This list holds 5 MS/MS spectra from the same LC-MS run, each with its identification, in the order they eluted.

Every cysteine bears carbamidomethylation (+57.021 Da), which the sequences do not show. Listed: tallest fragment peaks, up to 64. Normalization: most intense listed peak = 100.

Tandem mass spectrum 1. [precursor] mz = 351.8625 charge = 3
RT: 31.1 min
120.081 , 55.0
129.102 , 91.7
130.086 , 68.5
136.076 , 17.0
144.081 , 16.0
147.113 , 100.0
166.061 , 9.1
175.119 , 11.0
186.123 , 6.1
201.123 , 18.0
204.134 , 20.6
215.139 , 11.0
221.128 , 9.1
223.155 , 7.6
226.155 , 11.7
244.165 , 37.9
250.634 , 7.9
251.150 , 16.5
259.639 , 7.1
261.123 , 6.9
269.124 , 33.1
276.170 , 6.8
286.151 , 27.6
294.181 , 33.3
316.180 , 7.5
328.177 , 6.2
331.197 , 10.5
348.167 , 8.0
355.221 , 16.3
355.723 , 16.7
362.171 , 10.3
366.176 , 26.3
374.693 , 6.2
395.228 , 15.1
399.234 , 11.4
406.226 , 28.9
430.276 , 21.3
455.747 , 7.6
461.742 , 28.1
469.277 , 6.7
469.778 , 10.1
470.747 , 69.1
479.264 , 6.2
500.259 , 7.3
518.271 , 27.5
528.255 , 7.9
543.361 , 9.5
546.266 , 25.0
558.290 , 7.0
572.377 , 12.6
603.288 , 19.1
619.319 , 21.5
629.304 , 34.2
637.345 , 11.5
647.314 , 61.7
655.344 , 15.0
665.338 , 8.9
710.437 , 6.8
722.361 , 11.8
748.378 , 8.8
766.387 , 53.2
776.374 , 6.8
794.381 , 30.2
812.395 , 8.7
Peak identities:
- 147.113: y1 +K
- 294.181: y2 +F
- 395.228: y3 +T
- 558.290: y4 +Y
- 655.344: y5 +P
- 328.177: y5 2+
- 406.226: y6 2+ +R
- 470.747: y7 2+ +E
- 399.234: b3 +LER
- 129.102: y1-H2O
- 130.086: y1-NH3
- 276.170: y2-H2O
- 461.742: y7-H2O 2+
- 479.264: b4-NH3
- 215.139: a2
- 362.171: int PYT
- 518.271: int RPYT
- 546.266: int ERPY
- 120.081: imm(F)
- 136.076: imm(Y)
Best hit: LERPYTFK
Est. probability: 99%
Modified residues: none
Error: +0.2 ppm
Cleavages seen: 7 of 7

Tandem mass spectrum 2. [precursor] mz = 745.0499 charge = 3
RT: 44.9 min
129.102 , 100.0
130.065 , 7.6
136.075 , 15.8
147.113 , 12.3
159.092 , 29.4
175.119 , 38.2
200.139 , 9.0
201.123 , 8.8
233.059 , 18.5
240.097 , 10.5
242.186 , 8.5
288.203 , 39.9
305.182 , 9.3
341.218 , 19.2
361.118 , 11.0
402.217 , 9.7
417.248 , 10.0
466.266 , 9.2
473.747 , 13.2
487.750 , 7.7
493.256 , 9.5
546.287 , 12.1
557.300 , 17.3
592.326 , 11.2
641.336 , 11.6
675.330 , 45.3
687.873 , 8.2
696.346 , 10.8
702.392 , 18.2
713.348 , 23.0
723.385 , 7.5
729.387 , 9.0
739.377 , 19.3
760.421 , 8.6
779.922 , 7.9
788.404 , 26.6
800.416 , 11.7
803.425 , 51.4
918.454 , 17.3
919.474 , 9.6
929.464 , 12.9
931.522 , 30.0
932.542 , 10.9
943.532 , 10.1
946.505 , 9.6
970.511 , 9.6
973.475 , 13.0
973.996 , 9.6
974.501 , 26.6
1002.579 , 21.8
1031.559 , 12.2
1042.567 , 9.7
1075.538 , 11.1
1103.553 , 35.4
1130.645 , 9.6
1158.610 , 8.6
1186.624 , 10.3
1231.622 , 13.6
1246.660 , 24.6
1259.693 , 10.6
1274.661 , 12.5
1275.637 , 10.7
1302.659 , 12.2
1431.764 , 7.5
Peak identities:
- 175.119: y1 +R
- 288.203: y2 +L
- 417.248: y3 +E
- 546.287: y4 +E
- 675.330: y5 +E
- 803.425: y6 +K
- 402.217: y6 2+
- 931.522: y7 +K
- 466.266: y7 2+
- 641.336: b5
- 788.404: b6 +F
- 487.750: b7 2+ +W
- 779.922: b12 2+
- 973.475: b15 2+ +EEE
- 557.300: y9-NH3 2+
- 200.139: a2
- 739.377: precursor-NH3 3+
- 159.092: imm(W)
Best hit: INREQFWEQAKKEEELR
Est. probability: 99%
Modified residues: none
Error: -0.4 ppm
Cleavages seen: 10 of 16

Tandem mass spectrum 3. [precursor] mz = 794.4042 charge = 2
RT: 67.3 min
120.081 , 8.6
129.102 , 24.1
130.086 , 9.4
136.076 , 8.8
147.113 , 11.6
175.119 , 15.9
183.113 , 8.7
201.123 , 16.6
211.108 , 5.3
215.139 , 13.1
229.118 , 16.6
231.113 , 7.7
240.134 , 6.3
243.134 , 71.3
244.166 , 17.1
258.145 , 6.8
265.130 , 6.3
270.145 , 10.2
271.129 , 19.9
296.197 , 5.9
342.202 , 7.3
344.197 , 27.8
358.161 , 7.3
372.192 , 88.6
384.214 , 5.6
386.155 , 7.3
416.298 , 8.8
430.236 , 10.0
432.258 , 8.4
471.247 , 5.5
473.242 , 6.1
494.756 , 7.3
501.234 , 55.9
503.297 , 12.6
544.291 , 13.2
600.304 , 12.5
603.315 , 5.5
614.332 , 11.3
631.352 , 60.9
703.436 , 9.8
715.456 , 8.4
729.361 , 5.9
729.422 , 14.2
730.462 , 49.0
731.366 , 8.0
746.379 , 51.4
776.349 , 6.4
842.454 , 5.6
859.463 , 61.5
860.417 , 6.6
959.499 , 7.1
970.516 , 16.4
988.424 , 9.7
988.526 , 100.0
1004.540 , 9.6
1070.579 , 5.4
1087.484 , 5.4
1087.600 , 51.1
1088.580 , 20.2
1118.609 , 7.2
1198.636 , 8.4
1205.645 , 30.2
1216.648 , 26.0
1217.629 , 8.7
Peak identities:
- 147.113: y1 +K
- 432.258: y3 +RE
- 503.297: y4 +A
- 631.352: y5 +Q
- 746.379: y6 +D
- 859.463: y7 +L
- 430.236: y7 2+
- 494.756: y8 2+ +E
- 544.291: y9 2+ +V
- 372.192: b3 +(pyro)-QFL
- 501.234: b4 +E
- 600.304: b5 +V
- 129.102: y1-H2O
- 130.086: y1-NH3
- 258.145: y2-H2O
- 231.113: a2
- 344.197: a3
- 473.242: a4
- 342.202: int LEV
- 358.161: int EVE
- 471.247: int LEVE
- 120.081: imm(F)
Best hit: (pyro)-QFLEVELDQAREK
Est. probability: 99%
Modified residues: cyclisation to pyroglutamate on the N-terminus
Error: -0.1 ppm
Cleavages seen: 9 of 12

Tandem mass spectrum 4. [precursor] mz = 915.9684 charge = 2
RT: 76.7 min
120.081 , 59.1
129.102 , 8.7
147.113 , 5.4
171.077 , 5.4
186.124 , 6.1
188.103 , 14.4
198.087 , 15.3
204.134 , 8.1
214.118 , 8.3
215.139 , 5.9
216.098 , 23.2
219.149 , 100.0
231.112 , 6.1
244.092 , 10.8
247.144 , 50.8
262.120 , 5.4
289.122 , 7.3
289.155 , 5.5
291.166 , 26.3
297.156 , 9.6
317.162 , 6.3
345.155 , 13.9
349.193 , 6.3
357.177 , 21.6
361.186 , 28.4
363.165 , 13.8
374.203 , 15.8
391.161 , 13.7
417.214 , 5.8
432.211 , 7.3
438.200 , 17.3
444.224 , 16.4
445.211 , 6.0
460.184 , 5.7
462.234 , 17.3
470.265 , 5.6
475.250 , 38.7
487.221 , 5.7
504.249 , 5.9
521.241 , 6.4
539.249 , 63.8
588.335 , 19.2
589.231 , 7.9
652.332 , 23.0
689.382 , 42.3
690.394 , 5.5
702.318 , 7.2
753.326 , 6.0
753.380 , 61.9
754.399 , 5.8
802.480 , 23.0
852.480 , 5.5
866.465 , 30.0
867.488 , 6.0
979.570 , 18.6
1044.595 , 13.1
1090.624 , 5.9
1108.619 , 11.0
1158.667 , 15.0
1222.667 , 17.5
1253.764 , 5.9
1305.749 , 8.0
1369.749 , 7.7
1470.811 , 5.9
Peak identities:
- 147.113: y1 +K
- 204.134: y2 +G
- 291.166: y3 +S
- 438.200: y4 +M(ox)
- 539.249: y5 +T
- 652.332: y6 +I
- 753.380: y7 +T
- 866.465: y8 +I
- 247.144: b2 +FV
- 361.186: b3 +N
- 462.234: b4 +T
- 129.102: y1-H2O
- 186.124: y2-H2O
- 374.203: y4-CH4SO
- 475.250: y5-CH4SO
- 521.241: y5-H2O
- 588.335: y6-CH4SO
- 689.382: y7-CH4SO
- 1044.595: y10-CH4SO
- 444.224: b4-H2O
- 445.211: b4-NH3
- 219.149: a2
- 188.103: int NT-CO
- 198.087: int NT-H2O
- 214.118: int VN
- 215.139: int IT
- 216.098: int NT
- 244.092: int NE
- 262.120: int FN
- 345.155: int NTF-H2O
- 357.177: int NEL
- 363.165: int NTF
- 391.161: int FNE
- 504.249: int FNEL
- 120.081: imm(F)
Best hit: FVNTFNELITITM(ox)SGK
Est. probability: 99%
Modified residues: oxidation on M13
Error: -0.6 ppm
Cleavages seen: 11 of 15

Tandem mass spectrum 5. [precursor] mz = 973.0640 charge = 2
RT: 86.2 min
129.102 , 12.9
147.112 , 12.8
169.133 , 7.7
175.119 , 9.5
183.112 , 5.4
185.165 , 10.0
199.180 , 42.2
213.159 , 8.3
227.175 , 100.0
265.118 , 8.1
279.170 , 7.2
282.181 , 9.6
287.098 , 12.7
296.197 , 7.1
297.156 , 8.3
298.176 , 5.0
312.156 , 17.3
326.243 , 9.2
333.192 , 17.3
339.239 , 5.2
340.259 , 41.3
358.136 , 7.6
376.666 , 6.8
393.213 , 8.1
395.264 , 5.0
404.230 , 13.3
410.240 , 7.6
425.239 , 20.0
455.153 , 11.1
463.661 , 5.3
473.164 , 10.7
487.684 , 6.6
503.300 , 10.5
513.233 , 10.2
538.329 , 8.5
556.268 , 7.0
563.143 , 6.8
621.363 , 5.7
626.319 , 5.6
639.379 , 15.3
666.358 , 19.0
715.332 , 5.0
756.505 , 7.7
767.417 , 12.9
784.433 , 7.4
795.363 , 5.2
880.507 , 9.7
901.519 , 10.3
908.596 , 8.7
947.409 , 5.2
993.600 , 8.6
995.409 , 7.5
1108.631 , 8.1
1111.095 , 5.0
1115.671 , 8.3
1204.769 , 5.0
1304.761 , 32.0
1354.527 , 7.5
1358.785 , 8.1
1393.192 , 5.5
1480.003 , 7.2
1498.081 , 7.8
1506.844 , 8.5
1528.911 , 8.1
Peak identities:
- 147.112: y1 +K
- 333.192: y2 +W
- 404.230: y3 +A
- 503.300: y4 +V
- 666.358: y5 +Y
- 767.417: y6 +T
- 880.507: y7 +L
- 227.175: b2 +LL
- 340.259: b3 +I
- 129.102: y1-H2O
- 199.180: a2
- 312.156: int PVD
- 326.243: int LIV
- 425.239: int PVDI
Best hit: LLIVSNPVDILTYVAWK at M+1
Est. probability: 90%
Modified residues: none
Cleavages seen: 9 of 16

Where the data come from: Source organism: Homo sapiens. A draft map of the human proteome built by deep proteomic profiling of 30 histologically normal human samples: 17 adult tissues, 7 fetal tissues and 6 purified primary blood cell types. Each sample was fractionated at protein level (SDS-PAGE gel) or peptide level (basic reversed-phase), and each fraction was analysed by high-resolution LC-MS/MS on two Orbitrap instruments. Recorded for this sample: clinical group: histologically normal; time: fetal; material: gut; extract: basic reversed-phase peptide fractionation; method: basic reversed-phase fractionation, LTQ Orbitrap Elite; fraction: 04. Digestion enzyme: trypsin. Method used for fragmentation: HCD.